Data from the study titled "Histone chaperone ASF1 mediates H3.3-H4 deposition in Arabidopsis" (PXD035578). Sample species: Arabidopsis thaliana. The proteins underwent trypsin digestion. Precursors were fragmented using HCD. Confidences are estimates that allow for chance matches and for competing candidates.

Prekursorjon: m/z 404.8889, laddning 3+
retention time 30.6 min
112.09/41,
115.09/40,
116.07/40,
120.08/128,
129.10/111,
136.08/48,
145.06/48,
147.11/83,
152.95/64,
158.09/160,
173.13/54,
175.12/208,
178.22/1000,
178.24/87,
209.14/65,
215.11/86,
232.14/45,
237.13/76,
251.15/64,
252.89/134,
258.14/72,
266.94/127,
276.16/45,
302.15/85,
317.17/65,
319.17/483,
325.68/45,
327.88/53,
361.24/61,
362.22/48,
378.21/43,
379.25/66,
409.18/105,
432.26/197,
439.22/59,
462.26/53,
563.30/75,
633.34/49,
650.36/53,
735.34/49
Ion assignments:
ion	m/z
y_1	175.12
y_2	232.14
y_3	319.17
y_4	432.26
y_5	563.30
y_7	735.34
b_3	379.25
b_6	650.36
b_6²⁺	325.68
y_1-NH3	158.09
y_2-NH3	215.11
y_3-NH3	302.15
b_3-H2O	361.24
b_3-NH3	362.22
b_6-NH3	633.34
b_6-NH3²⁺	317.17
int. SG	145.06
int. HV-CO	209.14
int. HV	237.13
int. LH	251.15
int. ISG	258.14
int. HVGD	409.18
imm R-NH3	112.09
Candidates: {"KLHVGDMISGR": "almost certain"}
Mods: none; Theoretical neutral mass: 1211.6445 Da; Mass error: +0.3 ppm; Matched intensity: 51%; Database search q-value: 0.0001; Observed mass: 1211.645 Da; Order not shown by the fragments: K1-H3, G5-D6